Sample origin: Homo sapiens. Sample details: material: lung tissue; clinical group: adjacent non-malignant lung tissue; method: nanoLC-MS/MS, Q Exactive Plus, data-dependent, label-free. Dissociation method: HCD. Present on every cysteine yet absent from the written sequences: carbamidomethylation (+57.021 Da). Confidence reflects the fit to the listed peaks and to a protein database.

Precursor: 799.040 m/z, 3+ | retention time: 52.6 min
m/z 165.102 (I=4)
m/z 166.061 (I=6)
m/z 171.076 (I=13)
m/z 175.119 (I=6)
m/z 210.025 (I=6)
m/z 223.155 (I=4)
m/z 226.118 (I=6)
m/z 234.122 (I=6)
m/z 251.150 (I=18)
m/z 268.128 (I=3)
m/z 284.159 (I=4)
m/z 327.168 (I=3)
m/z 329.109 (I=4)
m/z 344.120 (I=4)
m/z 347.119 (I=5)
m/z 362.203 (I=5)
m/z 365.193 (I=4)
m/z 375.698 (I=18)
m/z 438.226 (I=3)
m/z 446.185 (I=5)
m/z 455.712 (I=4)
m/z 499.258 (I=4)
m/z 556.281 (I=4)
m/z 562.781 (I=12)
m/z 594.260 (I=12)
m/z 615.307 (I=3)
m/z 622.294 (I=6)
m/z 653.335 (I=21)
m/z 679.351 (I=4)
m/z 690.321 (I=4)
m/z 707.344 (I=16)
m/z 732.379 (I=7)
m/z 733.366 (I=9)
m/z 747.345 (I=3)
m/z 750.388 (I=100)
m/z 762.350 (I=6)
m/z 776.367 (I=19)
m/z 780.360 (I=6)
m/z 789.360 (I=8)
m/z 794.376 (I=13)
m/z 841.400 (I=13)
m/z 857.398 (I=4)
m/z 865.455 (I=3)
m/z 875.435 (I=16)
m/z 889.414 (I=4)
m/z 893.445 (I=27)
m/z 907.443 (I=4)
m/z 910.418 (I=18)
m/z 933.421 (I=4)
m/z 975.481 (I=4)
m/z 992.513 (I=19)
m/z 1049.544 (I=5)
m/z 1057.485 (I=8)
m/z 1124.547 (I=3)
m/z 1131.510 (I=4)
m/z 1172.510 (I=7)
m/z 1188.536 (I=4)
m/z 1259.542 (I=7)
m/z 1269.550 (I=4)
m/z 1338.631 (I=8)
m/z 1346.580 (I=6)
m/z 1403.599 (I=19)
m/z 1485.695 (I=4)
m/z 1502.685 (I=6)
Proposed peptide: LHNN(+0.98)NISVVGSSDFCPPGHNTK, 0.55 / LHNNN(+0.98)ISVVGSSDFCPPGHNTK, 0.35 / LHN(+0.98)NNISVVGSSDFCPPGHNTK, 0.05
The site of the modification is ambiguous.
Protein match: Decorin (DCN, P07585) | Species: Homo sapiens | Measured neutral mass: 2394.098 Da
Matched peaks, taking the likeliest candidate:
- a(2), 223.16
- b(2), 251.15
- y(6)++, 327.17
- internal NN(+0.98)N, 344.12
- internal GSSD, 347.12
- y(3), 362.20
- b(3), 365.19
- y(7)++, 375.70
- b(8)-H2O++, 438.23
- y(8)++, 455.71
- y(4), 499.26
- y(5), 556.28
- b(5), 594.26
- y(6), 653.34
- a(6), 679.35
- b(6)-NH3, 690.32
- b(6), 707.34
- y(7)-H2O, 732.38
- y(7)-NH3, 733.37
- y(7), 750.39
- b(7)-H2O, 776.37
- b(7), 794.38
- a(8), 865.46
- b(8)-H2O, 875.44
- b(8), 893.45
- y(8), 910.42
- b(9)-NH3, 975.48
- b(9), 992.51
- b(10), 1049.54
- y(9), 1057.49
- y(10), 1172.51
- y(11), 1259.54
- b(13), 1338.63
- y(12), 1346.58
- y(13), 1403.60
- b(14), 1485.70